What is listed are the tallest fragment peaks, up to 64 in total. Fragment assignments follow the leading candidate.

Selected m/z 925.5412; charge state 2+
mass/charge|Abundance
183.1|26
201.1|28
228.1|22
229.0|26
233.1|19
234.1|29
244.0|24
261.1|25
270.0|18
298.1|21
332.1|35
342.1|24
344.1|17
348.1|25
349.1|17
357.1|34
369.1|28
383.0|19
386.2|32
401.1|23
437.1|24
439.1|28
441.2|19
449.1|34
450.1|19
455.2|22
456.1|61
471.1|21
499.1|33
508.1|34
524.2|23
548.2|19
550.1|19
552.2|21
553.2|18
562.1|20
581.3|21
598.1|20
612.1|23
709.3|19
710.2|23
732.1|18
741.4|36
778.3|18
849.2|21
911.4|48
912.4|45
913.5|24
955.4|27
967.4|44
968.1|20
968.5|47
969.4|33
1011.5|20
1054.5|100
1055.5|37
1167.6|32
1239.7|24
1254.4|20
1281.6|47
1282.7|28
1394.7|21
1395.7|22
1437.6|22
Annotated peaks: 386.2 (y3 +PNR), 499.1 (y4 +L), 612.1 (y5 +L), 741.4 (y6 +E), 955.4 (y8 +TI), 1054.5 (y9 +V), 1167.6 (y10 +I), 1281.6 (y11 +N), 1394.7 (y12 +L), 228.1 (b2 +LN), 357.1 (b3 +E), 456.1 (b4 +V), 369.1 (y3-NH3), 439.1 (b4-NH3), 552.2 (b5-NH3), 778.3 (b7-H2O), 1055.5 (y9 isotope), 1282.7 (y11 isotope), 1395.7 (y12 isotope)
Top hit: LNEVLNIVTIELLPNR
Chance of being right: 99%
Other contenders: nothing close
Molecular formula: C83H144N22O25
Theoretical neutral mass: 1849.0673 Da
Explained intensity: 37%
From protein: Arginine--tRNA ligase (argS, Q10XL4)
Neutral mass: 1849.068 Da
Order not fixed by the main ion series: L1-N2, T9-I10, P14-R16

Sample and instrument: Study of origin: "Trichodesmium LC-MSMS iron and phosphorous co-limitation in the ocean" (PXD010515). Sample origin: Trichodesmium erythraeum IMS101. Enzymatic digestion was performed using trypsin. MS/MS acquired on Orbitrap Fusion. Fragment m/z values are accurate only to about 0.5.